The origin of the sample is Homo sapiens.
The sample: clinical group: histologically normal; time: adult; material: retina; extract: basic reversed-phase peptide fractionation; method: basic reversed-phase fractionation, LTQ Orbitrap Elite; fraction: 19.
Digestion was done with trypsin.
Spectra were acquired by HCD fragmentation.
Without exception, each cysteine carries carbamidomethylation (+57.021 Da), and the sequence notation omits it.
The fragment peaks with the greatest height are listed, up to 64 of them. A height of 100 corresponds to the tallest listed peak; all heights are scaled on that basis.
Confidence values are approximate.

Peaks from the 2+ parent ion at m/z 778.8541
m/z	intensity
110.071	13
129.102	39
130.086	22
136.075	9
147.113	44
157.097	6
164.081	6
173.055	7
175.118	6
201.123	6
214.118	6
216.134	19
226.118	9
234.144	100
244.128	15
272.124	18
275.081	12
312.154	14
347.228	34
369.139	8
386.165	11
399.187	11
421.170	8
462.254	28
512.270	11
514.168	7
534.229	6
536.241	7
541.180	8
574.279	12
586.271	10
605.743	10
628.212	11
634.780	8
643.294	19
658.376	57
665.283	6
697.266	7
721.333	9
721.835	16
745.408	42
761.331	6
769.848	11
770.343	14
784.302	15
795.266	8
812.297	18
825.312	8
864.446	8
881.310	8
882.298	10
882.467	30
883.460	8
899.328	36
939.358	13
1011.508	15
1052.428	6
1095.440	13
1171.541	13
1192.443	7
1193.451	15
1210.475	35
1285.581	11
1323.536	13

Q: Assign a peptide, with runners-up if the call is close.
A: N(deam)GVNCEHSPVDLSK
Confidence: high

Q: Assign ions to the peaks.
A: 147.113 y1; 234.144 y2; 347.228 y3; 462.254 y4; 658.376 y6; 745.408 y7; 882.467 y8; 1011.508 y9; 1171.541 y10; 586.271 y10(2+); 1285.581 y11; 643.294 y11(2+); 721.333 y13(2+); 173.055 b2; 272.124 b3; 386.165 b4; 812.297 b7; 899.328 b8; 1095.440 b10; 1210.475 b11; 605.743 b11(2+); 129.102 y1-18; 130.086 y1-17; 216.134 y2-18; 634.780 y11-17(2+); 369.139 b4-17; 795.266 b7-17; 882.298 b8-17; 1193.451 b11-17; 244.128 a3; 784.302 a7; 769.848 p-18(2+); 770.343 p-17(2+); 157.097 internal-GV; 201.123 internal-LS; 214.118 internal-VN; 275.081 internal-NC; 312.154 internal-PVD; 399.187 internal-SPVD; 512.270 internal-PVDLS; 514.168 internal-CEHS; 541.180 internal-NCEH; 110.071 H immonium